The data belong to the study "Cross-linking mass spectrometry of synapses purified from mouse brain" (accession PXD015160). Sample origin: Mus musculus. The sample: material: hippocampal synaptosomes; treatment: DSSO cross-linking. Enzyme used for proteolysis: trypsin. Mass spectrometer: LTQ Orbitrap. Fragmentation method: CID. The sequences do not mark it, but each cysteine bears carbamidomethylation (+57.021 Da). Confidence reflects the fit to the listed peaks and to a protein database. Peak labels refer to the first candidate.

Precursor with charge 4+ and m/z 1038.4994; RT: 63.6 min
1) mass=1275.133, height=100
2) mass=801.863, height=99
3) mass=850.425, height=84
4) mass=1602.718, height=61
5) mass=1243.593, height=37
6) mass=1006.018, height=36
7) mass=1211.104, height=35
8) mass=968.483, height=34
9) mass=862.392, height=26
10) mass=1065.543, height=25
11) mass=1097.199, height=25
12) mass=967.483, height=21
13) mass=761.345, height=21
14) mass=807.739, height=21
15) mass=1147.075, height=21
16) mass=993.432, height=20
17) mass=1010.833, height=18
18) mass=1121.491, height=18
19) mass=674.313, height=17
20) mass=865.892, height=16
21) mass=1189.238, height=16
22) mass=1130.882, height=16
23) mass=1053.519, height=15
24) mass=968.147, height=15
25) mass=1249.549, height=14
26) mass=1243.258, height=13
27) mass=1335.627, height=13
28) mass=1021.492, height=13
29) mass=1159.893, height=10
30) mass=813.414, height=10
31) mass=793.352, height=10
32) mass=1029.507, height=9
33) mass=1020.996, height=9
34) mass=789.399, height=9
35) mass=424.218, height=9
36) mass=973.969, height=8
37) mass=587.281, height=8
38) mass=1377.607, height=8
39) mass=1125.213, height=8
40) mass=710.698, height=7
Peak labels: 424.218: y4, 587.281: y5 +Y, 674.313: y6 +S, 761.345: y7 +S, 862.392: y8 +T, 993.432: y9 +M, 1121.491: y10 +Q, 1249.549: y11 +Q, 1377.607: y12 +Q, 1602.718: y14 +PQ, 801.863: y14^2, 865.892: y15^2 +Q, 789.399: b13^2, 967.483: b17^2, 1065.543: b19^2 +PV, 710.698: b19^3, 1147.075: b20^2 +Y, 1211.104: b21^2 +Q, 807.739: b21^3, 1275.133: b22^2 +Q, 850.425: b22^3, 968.147: b25^3 +PQQ, 1010.833: b26^3 +Q, 1053.519: b27^3 +Q, 1097.199: b28^3 +M, 1130.882: b29^3 +T, 1159.893: b30^3 +S, 1243.258: b32^3 +SY, 1335.627: b35^3 +GGY, 793.352: y14-NH3^2, 968.483: b25^3 iso1, 1243.593: b32^3 iso1
Assignment: RPTEQQQPQPHHIPTSAPVYQQPQQQQMTSSYGGYK - fairly high
Mods: none
Elemental formula: C180H272N54O58S
Error: -0.7 ppm
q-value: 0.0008
Species: Mus musculus
Order taken from the database: R1-I13, P14-A17, P18-V19, P23-Q24, G33-Y35